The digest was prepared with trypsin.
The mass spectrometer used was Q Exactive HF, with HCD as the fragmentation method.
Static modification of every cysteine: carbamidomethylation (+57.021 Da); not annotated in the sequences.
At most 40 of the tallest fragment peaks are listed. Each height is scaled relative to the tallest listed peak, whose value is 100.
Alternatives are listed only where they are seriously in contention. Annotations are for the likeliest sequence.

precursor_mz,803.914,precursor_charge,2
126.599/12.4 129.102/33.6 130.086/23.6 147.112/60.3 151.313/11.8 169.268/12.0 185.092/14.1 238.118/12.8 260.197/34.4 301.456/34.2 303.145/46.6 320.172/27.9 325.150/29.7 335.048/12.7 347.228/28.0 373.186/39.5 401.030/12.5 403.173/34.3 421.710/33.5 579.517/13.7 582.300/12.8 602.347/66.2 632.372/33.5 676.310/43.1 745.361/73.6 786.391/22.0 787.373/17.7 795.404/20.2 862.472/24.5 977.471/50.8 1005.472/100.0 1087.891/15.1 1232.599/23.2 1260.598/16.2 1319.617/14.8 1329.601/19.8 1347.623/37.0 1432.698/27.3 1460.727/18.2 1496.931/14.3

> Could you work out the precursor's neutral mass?
By the relation M = (m/z − 1.00728) × 2, M is 1605.813 Da.

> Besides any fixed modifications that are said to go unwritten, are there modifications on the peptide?
Modifications to report: none.

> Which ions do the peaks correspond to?
b8 1005.472; b6 745.361; y6 602.347; y1 147.112; b2-17 303.145; b12 1347.623; y2 260.197; y1-18 129.102; b7^2 421.710; y3 347.228; b2 320.172; y8 862.472; y1-17 130.086; a11 1232.599; parent-17^2 795.404; b12-18 1329.601; b13 1460.727; b11 1260.598; internal PS 185.092

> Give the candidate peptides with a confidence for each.
YRPEAQPYPSASLK
Chance of being right: 99%

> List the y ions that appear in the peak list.
y1, y2, y3, y6 and y8.